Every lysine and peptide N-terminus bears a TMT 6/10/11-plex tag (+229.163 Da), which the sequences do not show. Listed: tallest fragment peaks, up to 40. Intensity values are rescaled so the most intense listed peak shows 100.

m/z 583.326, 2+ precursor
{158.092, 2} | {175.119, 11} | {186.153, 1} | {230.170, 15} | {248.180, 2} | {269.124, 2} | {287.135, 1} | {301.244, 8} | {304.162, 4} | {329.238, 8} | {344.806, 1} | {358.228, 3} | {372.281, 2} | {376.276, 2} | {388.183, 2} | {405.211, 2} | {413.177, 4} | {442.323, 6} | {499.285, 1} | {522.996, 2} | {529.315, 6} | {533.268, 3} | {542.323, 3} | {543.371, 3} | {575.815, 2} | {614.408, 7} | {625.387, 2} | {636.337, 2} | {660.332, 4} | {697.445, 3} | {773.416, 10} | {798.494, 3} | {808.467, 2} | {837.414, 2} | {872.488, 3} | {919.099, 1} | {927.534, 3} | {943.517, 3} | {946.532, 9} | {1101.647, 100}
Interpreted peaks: 175.12 = y1; 304.16 = y2; 405.21 = y3; 837.41 = y7; 329.24 = b1; 442.32 = b2; 543.37 = b3; 614.41 = b4; 158.09 = y1-NH3; 287.14 = y2-NH3; 388.18 = y3-NH3; 660.33 = y6-CH4SO; 773.42 = y7-CH4SO; 697.45 = b5-CH4SO; 798.49 = b6-CH4SO; 927.53 = b7-CH4SO; 301.24 = a1; 230.17 = tag ion
Interpretation: VLTAM(ox)TER [high, 99%]
Molecular formula: C46[13C]4H89N12[15N]O16S; Calculated mass: 1164.6375 Da; Explained intensity: 37%; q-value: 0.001; Species: Canis lupus; Neutral mass: 1164.637 Da; Residues whose order the peaks leave open: none

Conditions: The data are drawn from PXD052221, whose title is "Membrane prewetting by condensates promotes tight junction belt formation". Organism(s): Canis lupus familiaris. Conditions of this sample: strain: MDCK-II. The sample was digested using trypsin. Measured on Orbitrap Fusion Lumos.